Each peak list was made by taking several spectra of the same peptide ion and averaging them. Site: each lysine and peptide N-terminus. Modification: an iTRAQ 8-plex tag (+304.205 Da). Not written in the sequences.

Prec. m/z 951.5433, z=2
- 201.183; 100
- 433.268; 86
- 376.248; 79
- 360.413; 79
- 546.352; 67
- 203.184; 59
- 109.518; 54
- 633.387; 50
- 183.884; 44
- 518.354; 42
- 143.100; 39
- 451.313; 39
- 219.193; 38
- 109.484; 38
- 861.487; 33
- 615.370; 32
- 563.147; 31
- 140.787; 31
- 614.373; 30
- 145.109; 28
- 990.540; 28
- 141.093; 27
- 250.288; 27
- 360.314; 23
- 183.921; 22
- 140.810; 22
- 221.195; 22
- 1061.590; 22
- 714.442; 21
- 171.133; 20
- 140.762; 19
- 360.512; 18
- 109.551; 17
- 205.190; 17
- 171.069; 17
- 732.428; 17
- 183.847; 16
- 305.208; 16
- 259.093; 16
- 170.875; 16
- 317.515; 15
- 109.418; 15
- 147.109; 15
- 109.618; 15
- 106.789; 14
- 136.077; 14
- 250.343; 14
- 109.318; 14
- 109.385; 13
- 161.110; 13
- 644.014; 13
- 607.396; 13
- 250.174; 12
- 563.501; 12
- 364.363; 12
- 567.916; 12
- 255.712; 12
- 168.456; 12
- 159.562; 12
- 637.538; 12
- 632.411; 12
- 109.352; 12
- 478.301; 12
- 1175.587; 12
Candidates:
  AGISVEEANIYK: very strong, 99%
Mods: only the fixed ones
Elemental formula: C71[13C]14H140N20[15N]2O26
Monoisotopic mass: 1901.0720 Da
Share of listed intensity explained: 34%
Bond coverage: 11 of 11
Residues the ladder does not order: none
Peaks accounted for:
- 201.183; 100 = n/a
- 433.268; 86 = b2
- 376.248; 79 = b1
- 360.413; 79 = n/a
- 546.352; 67 = b3
- 203.184; 59 = n/a
- 109.518; 54 = n/a
- 633.387; 50 = b4
- 183.884; 44 = n/a
- 518.354; 42 = a3
- 143.100; 39 = n/a
- 451.313; 39 = y1
- 219.193; 38 = n/a
- 109.484; 38 = n/a
- 861.487; 33 = b6
- 615.370; 32 = b4-H2O
- 563.147; 31 = n/a
- 140.787; 31 = n/a
- 614.373; 30 = y2
- 145.109; 28 = n/a
- 990.540; 28 = b7
- 141.093; 27 = n/a
- 250.288; 27 = n/a
- 360.314; 23 = n/a
- 183.921; 22 = n/a
- 140.810; 22 = n/a
- 221.195; 22 = n/a
- 1061.590; 22 = b8
- 714.442; 21 = b5-H2O
- 171.133; 20 = n/a
- 140.762; 19 = n/a
- 360.512; 18 = n/a
- 109.551; 17 = n/a
- 205.190; 17 = n/a
- 171.069; 17 = n/a
- 732.428; 17 = b5
- 183.847; 16 = n/a
- 305.208; 16 = intact tag
- 259.093; 16 = n/a
- 170.875; 16 = n/a
- 317.515; 15 = n/a
- 109.418; 15 = n/a
- 147.109; 15 = n/a
- 109.618; 15 = n/a
- 106.789; 14 = n/a
- 136.077; 14 = Imm-Y
- 250.343; 14 = n/a
- 109.318; 14 = n/a
- 109.385; 13 = n/a
- 161.110; 13 = n/a
- 644.014; 13 = n/a
- 607.396; 13 = n/a
- 250.174; 12 = n/a
- 563.501; 12 = n/a
- 364.363; 12 = n/a
- 567.916; 12 = n/a
- 255.712; 12 = n/a
- 168.456; 12 = n/a
- 159.562; 12 = n/a
- 637.538; 12 = n/a
- 632.411; 12 = n/a
- 109.352; 12 = n/a
- 478.301; 12 = n/a
- 1175.587; 12 = b9

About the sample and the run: The biological material was derived from Arabidopsis thaliana. How were the ions fragmented? By HCD.